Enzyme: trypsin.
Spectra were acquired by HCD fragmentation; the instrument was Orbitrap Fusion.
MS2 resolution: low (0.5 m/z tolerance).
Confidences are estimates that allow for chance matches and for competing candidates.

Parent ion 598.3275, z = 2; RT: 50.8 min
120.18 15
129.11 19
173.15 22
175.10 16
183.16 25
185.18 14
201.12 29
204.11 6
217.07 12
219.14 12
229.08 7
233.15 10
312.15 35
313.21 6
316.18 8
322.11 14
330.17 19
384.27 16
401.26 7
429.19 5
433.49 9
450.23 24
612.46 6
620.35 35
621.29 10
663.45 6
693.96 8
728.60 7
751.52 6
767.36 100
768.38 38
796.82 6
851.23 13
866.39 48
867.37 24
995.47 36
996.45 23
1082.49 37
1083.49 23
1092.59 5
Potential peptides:
* LSEVFK(+42.01)QFR: probable
Precursor error: +0.6 ppm
Intensity explained: 79%
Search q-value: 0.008
Observed mass: 1194.640 Da
Matched peaks:
120.18 15 F immonium
129.11 19 none
173.15 22 a2
175.10 16 y1
183.16 25 b2-18
185.18 14 none
201.12 29 b2
204.11 6 none
217.07 12 none
219.14 12 none
229.08 7 none
233.15 10 none
312.15 35 b3-18
313.21 6 none
316.18 8 none
322.11 14 y2
330.17 19 b3
384.27 16 y5^2
401.26 7 a4
429.19 5 b4
433.49 9 none
450.23 24 y3
612.46 6 none
620.35 35 y4
621.29 10 y4 iso1
663.45 6 none
693.96 8 none
728.60 7 none
751.52 6 none
767.36 100 y5
768.38 38 y5 iso1
796.82 6 none
851.23 13 none
866.39 48 y6
867.37 24 y6 iso1
995.47 36 y7
996.45 23 y7 iso1
1082.49 37 y8
1083.49 23 y8 iso1
1092.59 5 none